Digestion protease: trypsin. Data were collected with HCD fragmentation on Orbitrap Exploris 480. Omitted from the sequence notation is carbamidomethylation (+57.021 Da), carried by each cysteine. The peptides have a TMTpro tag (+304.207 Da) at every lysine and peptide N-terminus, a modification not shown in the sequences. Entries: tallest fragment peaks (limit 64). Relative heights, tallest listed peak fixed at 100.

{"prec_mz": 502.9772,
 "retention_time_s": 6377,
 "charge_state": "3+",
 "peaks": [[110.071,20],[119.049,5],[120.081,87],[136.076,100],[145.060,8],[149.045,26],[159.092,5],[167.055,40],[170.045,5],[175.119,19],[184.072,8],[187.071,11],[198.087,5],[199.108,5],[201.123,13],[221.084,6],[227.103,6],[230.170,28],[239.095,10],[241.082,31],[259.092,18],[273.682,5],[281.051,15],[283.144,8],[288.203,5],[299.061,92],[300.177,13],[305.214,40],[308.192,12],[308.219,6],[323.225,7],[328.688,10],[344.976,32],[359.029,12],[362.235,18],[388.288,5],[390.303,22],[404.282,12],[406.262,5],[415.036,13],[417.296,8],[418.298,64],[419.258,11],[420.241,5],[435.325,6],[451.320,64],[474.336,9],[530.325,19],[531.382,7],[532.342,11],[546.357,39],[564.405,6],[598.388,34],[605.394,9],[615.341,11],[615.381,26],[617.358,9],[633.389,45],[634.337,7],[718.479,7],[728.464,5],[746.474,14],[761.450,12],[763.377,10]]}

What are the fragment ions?
imm F = 120.081, imm Y = 136.076, SL internal = 201.123, tag ion = 305.214, a1+ = 390.303, b1+ = 418.298, y1+ = 451.320, b2+ = 546.357, y2+ = 598.388, a3+ = 605.394, b3-H2O+ = 615.381, b3+ = 633.389, a4+ = 718.479, b4-H2O+ = 728.464, b4+ = 746.474, y3+ = 761.450

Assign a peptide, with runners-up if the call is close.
{"LQSLYFK": "98%"}

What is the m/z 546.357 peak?
m/z: 546.357 | Ion: b2+ | Description: the first 2 residues (LQ), charge 1+

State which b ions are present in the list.
b1, b2, b3 and b4.